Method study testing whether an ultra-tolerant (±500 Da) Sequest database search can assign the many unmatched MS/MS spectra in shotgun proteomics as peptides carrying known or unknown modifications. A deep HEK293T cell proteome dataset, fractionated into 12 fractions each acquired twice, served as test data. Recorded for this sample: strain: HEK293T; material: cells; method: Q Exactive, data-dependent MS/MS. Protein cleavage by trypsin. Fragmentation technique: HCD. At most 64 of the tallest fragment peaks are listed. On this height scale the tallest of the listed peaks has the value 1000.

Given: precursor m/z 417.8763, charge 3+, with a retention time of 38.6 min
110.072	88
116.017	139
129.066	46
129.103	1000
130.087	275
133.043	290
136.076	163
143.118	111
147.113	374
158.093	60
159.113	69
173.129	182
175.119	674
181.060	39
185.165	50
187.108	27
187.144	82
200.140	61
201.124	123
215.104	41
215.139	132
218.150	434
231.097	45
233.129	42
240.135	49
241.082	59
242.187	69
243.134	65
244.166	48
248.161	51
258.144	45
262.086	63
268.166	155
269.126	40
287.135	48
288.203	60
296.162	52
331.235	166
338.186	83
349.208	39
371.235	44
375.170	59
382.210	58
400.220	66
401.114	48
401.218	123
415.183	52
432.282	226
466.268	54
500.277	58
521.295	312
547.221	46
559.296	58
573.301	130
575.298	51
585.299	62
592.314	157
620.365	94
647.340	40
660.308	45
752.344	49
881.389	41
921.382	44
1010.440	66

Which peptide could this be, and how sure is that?
LKEEC(cam)C(cam)TLAK
Estimated confidence: very strong
Could also be: none found

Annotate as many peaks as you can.
y1-H2O: 129.10
y1-NH3: 130.09
immonium C(cam): 133.04
y1: 147.11
y2-H2O: 200.14
y2-NH3: 201.12
y2: 218.15
b2: 242.19
y3: 331.24
int(C(cam)TL): 375.17
y4: 432.28
b4: 500.28
int(KEEC(cam)): 547.22
y5: 592.31
b5: 660.31
y6: 752.34
y7: 881.39
b7: 921.38